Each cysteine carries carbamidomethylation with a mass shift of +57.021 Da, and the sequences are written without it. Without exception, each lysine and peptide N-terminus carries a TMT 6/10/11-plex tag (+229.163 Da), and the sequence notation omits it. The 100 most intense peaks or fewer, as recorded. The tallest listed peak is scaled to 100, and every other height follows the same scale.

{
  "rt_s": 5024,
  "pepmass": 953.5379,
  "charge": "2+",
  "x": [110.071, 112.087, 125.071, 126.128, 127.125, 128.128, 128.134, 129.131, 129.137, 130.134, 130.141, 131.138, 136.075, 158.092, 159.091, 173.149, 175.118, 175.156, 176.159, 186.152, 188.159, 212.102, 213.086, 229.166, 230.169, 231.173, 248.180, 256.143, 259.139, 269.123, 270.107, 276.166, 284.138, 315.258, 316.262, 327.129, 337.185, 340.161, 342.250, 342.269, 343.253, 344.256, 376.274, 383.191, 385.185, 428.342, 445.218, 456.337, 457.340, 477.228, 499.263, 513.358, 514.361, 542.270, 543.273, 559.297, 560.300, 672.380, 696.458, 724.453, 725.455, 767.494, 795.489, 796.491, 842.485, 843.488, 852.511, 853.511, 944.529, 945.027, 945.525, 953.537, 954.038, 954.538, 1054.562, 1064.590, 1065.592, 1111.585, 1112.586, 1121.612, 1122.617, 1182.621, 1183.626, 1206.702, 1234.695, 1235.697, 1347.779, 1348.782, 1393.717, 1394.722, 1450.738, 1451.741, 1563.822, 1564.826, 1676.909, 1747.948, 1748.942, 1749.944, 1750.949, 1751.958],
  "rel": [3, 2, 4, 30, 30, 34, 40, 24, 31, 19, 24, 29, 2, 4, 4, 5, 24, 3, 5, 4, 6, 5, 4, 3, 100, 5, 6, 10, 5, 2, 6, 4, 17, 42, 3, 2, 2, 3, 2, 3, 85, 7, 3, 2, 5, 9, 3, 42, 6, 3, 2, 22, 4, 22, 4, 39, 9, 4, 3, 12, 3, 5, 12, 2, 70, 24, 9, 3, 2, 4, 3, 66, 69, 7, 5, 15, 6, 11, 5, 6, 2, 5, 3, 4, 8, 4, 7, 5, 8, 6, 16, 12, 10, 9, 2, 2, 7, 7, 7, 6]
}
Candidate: LLGPNAGPDGLIPWTR
Confidence: 99%
Modified residues: only the fixed ones
Calculated monoisotopic mass: 1905.0675 Da
Error: -3.3 ppm
Bond coverage: 12 of 15
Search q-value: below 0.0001
Protein match: Signal transducer and activator of transcription 1 (Stat1, P42225)
Location: 526-541
Taxon: Mus musculus
Precursor neutral mass: 1905.061 Da
Order not shown by the fragments: P4-N5, P8-D9, P13-W14
Peak annotations: [(112.087, "immonium R-NH3"), (126.128, "tag reporter"), (127.125, "tag reporter"), (128.128, "tag reporter"), (128.134, "tag reporter"), (129.131, "tag reporter"), (129.137, "tag reporter"), (130.134, "tag reporter"), (130.141, "tag reporter"), (131.138, "tag reporter"), (158.092, "y1-NH3"), (159.091, "immonium W"), (175.118, "y1"), (212.102, "int(PN)"), (213.086, "int(PD)"), (230.169, "intact tag"), (231.173, "intact tag isotope"), (256.143, "int(PW-CO)"), (259.139, "y2-NH3"), (269.123, "int(GPN)"), (270.107, "int(GPD)"), (276.166, "y2"), (284.138, "int(PW)"), (315.258, "a1"), (316.262, "a1 isotope"), (327.129, "int(GPDG)"), (340.161, "int(GPNA)"), (343.253, "b1"), (344.256, "b1 isotope"), (383.191, "int(PDGL)"), (385.185, "int(PWT)"), (428.342, "a2"), (445.218, "y3-NH3"), (456.337, "b2"), (457.340, "b2 isotope"), (513.358, "b3"), (514.361, "b3 isotope"), (542.270, "y4-NH3"), (543.273, "y4-NH3 isotope"), (559.297, "y4"), (560.300, "y4 isotope"), (672.380, "y5"), (696.458, "a5"), (724.453, "b5"), (725.455, "b5 isotope"), (767.494, "a6"), (795.489, "b6"), (796.491, "b6 isotope"), (842.485, "y7"), (843.488, "y7 isotope"), (852.511, "b7"), (853.511, "b7 isotope"), (944.529, "precursor-H2O++"), (945.027, "precursor-NH3++"), (945.525, "precursor-NH3++ isotope"), (953.537, "precursor++"), (954.038, "precursor++ isotope"), (954.538, "precursor++ 2nd isotope"), (1054.562, "y9"), (1064.590, "b9"), (1065.592, "b9 isotope"), (1111.585, "y10"), (1112.586, "y10 isotope"), (1121.612, "b10"), (1122.617, "b10 isotope"), (1182.621, "y11"), (1183.626, "y11 isotope"), (1206.702, "a11"), (1234.695, "b11"), (1235.697, "b11 isotope"), (1347.779, "b12"), (1348.782, "b12 isotope"), (1393.717, "y13"), (1394.722, "y13 isotope"), (1450.738, "y14"), (1451.741, "y14 isotope"), (1563.822, "y15"), (1564.826, "y15 isotope")]

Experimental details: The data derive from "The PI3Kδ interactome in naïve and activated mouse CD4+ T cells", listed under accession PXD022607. The analysed material came from Mus musculus. Conditions of this sample: material: CD4+ T cell blasts; extract: streptavidin affinity purification; mixed: p110δ-AviTag vs control pull-down, unstimulated vs TCR-stimulated. Proteins were proteolysed with trypsin. Data were collected with HCD fragmentation on Q Exactive Plus.